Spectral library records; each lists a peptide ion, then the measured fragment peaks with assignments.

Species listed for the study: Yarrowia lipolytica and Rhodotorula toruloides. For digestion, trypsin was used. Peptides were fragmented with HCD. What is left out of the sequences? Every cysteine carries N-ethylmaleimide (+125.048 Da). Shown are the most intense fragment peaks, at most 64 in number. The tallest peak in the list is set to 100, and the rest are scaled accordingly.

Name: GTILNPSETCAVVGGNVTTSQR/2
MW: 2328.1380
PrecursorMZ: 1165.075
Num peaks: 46
121.268 3
175.119 5 y1+
178.325 16
227.175 5 int. IL
232.900 4
238.016 4
254.149 42 b3-H2O+
272.159 10 b3+
341.181 6
351.166 7
357.249 8 a4+
368.190 7
385.243 13 b4+
390.210 10 y3+
454.263 7
481.274 6 b5-H2O+
482.261 7 b5-NH3+
483.797 5
491.253 8 y4+
499.288 9 b5+
516.483 5
542.820 5
592.304 17 y5+
691.378 8 y6+
805.424 9
813.340 12
862.434 13 y8+
906.932 15 y17-H2O++
912.411 5
915.935 53 y17++
919.459 100 y9+
963.958 8 y18-H2O++
972.957 12 y18++
1018.527 77 y10+
1117.594 23 y11+
1188.632 22 y12+
1293.620 6 b12-H2O+
1311.613 7 b12+
1416.689 24 y13+
1479.236 5
1517.736 33 y14+
1646.761 12 y15+
1733.801 9 y16+
1830.860 87 y17+
1831.813 7
1944.902 15 y18+
Assignment confidence: high, 99%

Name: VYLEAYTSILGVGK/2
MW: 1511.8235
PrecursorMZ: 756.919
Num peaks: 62
110.071 35
120.080 42
129.102 17 y1-H2O+
130.064 11
136.075 72 Imm-Y
147.112 15 y1+
148.214 44
148.227 39
154.064 11
159.091 19
169.133 12
173.128 20 int. SI-CO
178.320 33
180.103 11
182.044 12
201.123 26 int. SI
204.134 33 y2+
215.138 17 int. LE-CO
216.652 12
221.128 20
226.828 12
235.144 75 a2+
243.134 41 int. LE
244.165 18
249.123 15
249.159 24
261.531 12
263.138 93 b2+
272.175 26
285.132 23
326.174 14
332.161 23
347.074 12
360.227 25 y4+
376.224 16 b3+
473.307 18 y5+
505.257 15 b4+
607.323 100
611.336 20
641.296 19
651.323 22
657.321 14
673.430 20 y7+
681.980 15
716.589 13
729.445 38
739.366 22 b6+
740.334 20
774.474 42 y8+
797.889 21
903.444 21
903.937 41
910.415 17
934.446 15
937.530 80 y9+
1007.609 15
1008.573 84 y10+
1119.599 16 y11-H2O+
1137.615 86 y11+
1213.647 32
1250.697 55 y12+
1416.670 17
Assignment confidence: high, 99%

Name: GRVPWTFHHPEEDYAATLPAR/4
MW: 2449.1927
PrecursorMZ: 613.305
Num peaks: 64
110.071 12 Imm-H
136.075 38 Imm-Y
172.108 6 y3++
175.118 14 y1+
187.144 9 int. TL-CO
215.139 5 int. TL
217.136 5
233.131 12
261.126 8
305.687 4 y6-H2O++
326.182 10 y3-NH3+
341.205 5 y7-H2O++
343.208 78 y3+
344.164 4
362.175 5
443.231 7
456.293 23 y4+
464.238 6
466.251 5
471.172 12 int. PEED
482.268 6
483.262 4
530.248 33 b13+++
537.288 11
545.789 7
557.340 53 y5+
559.786 11 b9++
569.271 4
575.272 16
578.337 4
581.323 5
584.603 8 b14+++
595.358 11
596.341 12
604.315 9
608.281 7 b15+++
608.801 6 parent-H2O++++
609.054 8 parent-NH3++++
610.367 13 y6-H2O+
626.323 6
628.377 48 y6+
652.316 13
672.833 7 b11++
681.403 8 y7-H2O+
688.336 9
699.414 14 y7+
737.355 8 b12++
765.400 15
781.392 5
794.867 100 b13++
844.448 6 b7+
862.405 18
864.468 9
876.400 57 b14++
897.918 6
911.917 44 b15++
947.436 17 b16++
965.513 20
966.504 5
975.950 4
981.505 24 b8+
988.954 17 b17-H2O++
997.957 8 b17++
1118.560 27 b9+
Assignment confidence: high, 99%

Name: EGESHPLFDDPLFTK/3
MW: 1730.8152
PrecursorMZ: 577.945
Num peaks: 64
110.070 11 Imm-H
120.080 42 Imm-F
129.101 11 y1-H2O+
141.101 23
147.111 13 y1+
169.096 16
169.132 26
175.118 10
178.320 9
197.127 14
235.107 8
246.154 11
263.101 10
268.165 8
303.185 23 y5++
352.670 8
359.239 17
369.259 10
375.169 10
395.228 13 y3+
412.218 14
416.260 14
446.205 9
458.307 12
500.300 14
522.194 17 b5-H2O+
525.301 9
548.263 16
553.934 46
554.267 67
573.335 21
605.365 48 y5+
618.279 15
619.249 8 b6-H2O+
629.343 44
651.335 13
675.291 9
675.794 17
676.294 17
688.361 85
720.391 12 y6+
723.330 11
731.835 14
732.334 100 b7-H2O+
742.424 12
773.370 13 y13++
778.872 10
781.871 38
782.370 52
787.427 11
830.399 8
830.897 14
835.411 34 y7+
835.895 12
857.453 26
874.461 12
879.395 10 b8-H2O+
892.439 19
926.477 25
944.487 21
982.485 8 y8+
989.487 11
994.424 9 b9-H2O+
1109.455 17 b10-H2O+
Assignment confidence: high, 99%

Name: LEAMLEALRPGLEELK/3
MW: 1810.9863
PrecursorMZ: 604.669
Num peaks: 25
129.102 2 y1-H2O+
147.112 3 y1+
175.090 1
215.139 21 a2+
243.134 20 b2+
260.197 4 y2+
314.171 8 b3+
445.211 2 b4+
471.274 1 y8++
527.815 1 y9++
563.334 4 y10++
627.856 10 y11++
684.397 19 y12++
749.917 18 y13++
785.435 100 y7+
840.950 4 y15-H2O++
849.955 26 y15++
995.513 1
1054.623 1 y9+
1108.596 1
1125.655 2 y10+
1239.636 1
1254.698 2 y11+
1310.670 4
1423.757 2 b13+
Assignment confidence: high, 99%